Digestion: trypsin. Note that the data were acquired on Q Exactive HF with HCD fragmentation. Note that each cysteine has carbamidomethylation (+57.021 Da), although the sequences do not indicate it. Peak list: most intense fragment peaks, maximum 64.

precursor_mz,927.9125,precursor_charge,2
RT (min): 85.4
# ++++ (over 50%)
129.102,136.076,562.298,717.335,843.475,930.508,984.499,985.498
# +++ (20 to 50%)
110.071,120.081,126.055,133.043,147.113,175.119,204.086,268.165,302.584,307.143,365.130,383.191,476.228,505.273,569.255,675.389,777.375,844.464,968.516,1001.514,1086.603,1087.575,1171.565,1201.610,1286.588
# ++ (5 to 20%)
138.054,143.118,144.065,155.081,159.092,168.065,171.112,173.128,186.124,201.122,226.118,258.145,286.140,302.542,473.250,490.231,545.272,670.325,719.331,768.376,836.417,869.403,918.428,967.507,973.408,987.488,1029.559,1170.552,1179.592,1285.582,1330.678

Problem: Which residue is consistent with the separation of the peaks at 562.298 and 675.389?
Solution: The peaks are 113.091 apart, matching leucine or isoleucine (L/I) with residue mass 113.084.

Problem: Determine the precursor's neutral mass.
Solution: M = (m/z − 1.00728) × 2 = 1853.810 Da.

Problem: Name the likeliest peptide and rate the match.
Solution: FGCCEDGVSPALGPNFK
Estimated confidence: 99%

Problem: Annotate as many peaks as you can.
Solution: 120.081 imm. F | 129.102 y1-H2O | 133.043 imm. C(cam) | 147.113 y1 | 268.165 internal LGP | 365.130 b3 | 505.273 y4 | 545.272 y5-NH3 | 562.298 y5 | 675.389 y6 | 843.475 y8 | 930.508 y9 | 1029.559 y10 | 1086.603 y11 | 1201.610 y12 | 1330.678 y13

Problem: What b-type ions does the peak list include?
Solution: b3.

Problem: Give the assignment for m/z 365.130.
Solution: It is b3 at m/z 365.130: the first 3 residues (FGC), charge 1+.

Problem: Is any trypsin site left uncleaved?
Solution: None present.